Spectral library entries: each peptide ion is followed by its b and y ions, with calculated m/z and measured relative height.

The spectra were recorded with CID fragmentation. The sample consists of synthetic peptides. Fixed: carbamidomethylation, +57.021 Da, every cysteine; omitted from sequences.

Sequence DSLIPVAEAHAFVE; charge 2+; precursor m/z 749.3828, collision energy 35
```text
247.13	3 [y2],
316.15	14 [b3],
401.69	5 [y7(2+)],
429.23	23 [b4],
517.27	1 [b10(2+)],
526.29	1 [b5],
535.27	8 [y10(2+)],
591.81	4 [y11(2+)],
602.29	5 [y5],
625.36	5 [b6],
626.32	11 [b12(2+)],
648.35	3 [y12(2+)],
673.33	3 [y6],
675.86	41 [b13(2+)],
691.87	7 [y13(2+)],
696.39	4 [b7],
802.37	3 [y7],
825.44	2 [b8],
873.41	4 [y8],
896.47	2 [b9],
972.48	1 [y9],
1033.53	2 [b10],
1069.53	100 [y10],
1182.62	2 [y11],
1251.64	12 [b12],
1350.71	4 [b13]
```

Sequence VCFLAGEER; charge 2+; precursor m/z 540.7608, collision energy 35
```text
260.11	30 [b2],
304.16	6 [y2],
407.17	17 [b3],
433.20	4 [y3],
490.23	41 [y4],
491.23	26 [y8(2+)],
520.26	13 [b4],
561.26	40 [y5],
591.30	17 [b5],
648.32	2 [b6],
674.35	31 [y6],
777.36	4 [b7],
821.42	100 [y7],
906.40	1 [b8],
981.45	3 [y8]
```

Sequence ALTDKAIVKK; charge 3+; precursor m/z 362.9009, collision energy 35
```text
185.13	10 [b2],
343.75	20 [y6(2+)],
357.21	80 [b7(2+)],
451.79	100 [y8(2+)]
```

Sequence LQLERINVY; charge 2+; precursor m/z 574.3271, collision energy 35
```text
182.08	4 [y1],
242.15	21 [b2],
281.15	8 [y2],
355.23	5 [b3],
395.19	3 [y3],
434.26	16 [b7(2+)],
484.28	100 [b4],
508.28	2 [y4],
517.79	2 [y8(2+)],
640.38	7 [b5],
664.38	5 [y5],
753.46	13 [b6],
793.42	13 [y6],
867.50	18 [b7],
906.50	49 [y7],
966.57	14 [b8]
```

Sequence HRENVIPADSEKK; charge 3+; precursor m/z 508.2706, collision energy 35
```text
269.13	3 [b4(2+)],
275.21	5 [y2],
318.66	33 [b5(2+)],
375.21	94 [b6(2+)],
387.70	49 [y7(2+)],
423.73	3 [b7(2+)],
444.25	5 [y8(2+)],
459.25	4 [b8(2+)],
491.28	6 [y4],
493.78	4 [y9(2+)],
516.76	2 [b9(2+)],
537.25	2 [b4],
560.28	5 [b10(2+)],
606.31	3 [y5],
615.32	4 [y11(2+)],
624.80	14 [b11(2+)],
636.32	32 [b5],
677.35	4 [y6],
688.85	7 [b12(2+)],
749.41	29 [b6],
774.40	100 [y7]
```

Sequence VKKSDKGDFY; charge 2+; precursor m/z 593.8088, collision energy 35
```text
182.08	5 [y1],
228.17	10 [b2],
329.15	23 [y2],
356.27	7 [b3],
416.18	1 [y7(2+)],
429.74	12 [b8(2+)],
480.23	14 [y8(2+)],
501.20	2 [y4],
503.27	100 [b9(2+)],
544.27	3 [y9(2+)],
558.32	21 [b5],
629.29	17 [y5],
686.42	14 [b6],
743.44	5 [b7],
744.32	7 [y6],
831.35	40 [y7],
858.47	31 [b8],
959.45	48 [y8],
1005.54	4 [b9]
```

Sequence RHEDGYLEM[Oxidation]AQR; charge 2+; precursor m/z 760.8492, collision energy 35
```text
521.25	10 [y4],
538.24	100 [b4],
983.46	75 [y8],
1000.45	15 [b8],
1098.49	5 [y9]
```

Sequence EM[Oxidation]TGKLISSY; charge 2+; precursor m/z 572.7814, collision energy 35
```text
182.08	36 [y1],
269.11	35 [y2],
277.09	4 [b2],
338.67	3 [b6(2+)],
356.15	53 [y3],
378.13	2 [b3],
395.21	2 [b7(2+)],
469.23	13 [y4],
482.24	26 [b9(2+)],
508.26	8 [y9(2+)],
563.25	100 [b5],
582.31	7 [y5],
676.33	3 [b6],
710.41	3 [y6],
767.43	17 [y7],
789.42	16 [b7],
868.48	24 [y8],
876.45	7 [b8],
963.48	12 [b9]
```

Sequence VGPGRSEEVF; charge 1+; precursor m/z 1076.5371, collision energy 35
```text
467.27	11 [b5],
554.30	5 [b6],
683.35	34 [b7],
766.37	3 [y6],
812.39	100 [b8],
823.39	4 [y7],
911.46	51 [b9],
920.45	19 [y8],
977.47	5 [y9]
```

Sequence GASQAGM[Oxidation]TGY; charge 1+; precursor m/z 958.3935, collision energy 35
```text
340.15	14 [y3],
415.19	9 [b5],
472.22	5 [b6],
487.19	20 [y4],
544.21	31 [y5],
615.24	68 [y6],
619.25	46 [b7],
720.30	44 [b8],
743.30	33 [y7],
777.32	42 [b9],
830.33	100 [y8],
901.37	1 [y9]
```

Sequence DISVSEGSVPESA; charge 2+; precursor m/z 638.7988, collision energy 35
```text
229.12	2 [b2],
306.13	3 [y3],
316.15	2 [b3],
403.18	90 [y4],
415.22	3 [b4],
502.25	15 [y5],
589.28	4 [y6],
631.29	2 [b6],
646.30	6 [y7],
688.31	2 [b7],
775.35	17 [y8],
862.38	13 [y9],
874.42	100 [b9],
961.45	3 [y10],
971.47	2 [b10],
1048.48	1 [y11],
1100.51	6 [b11]
```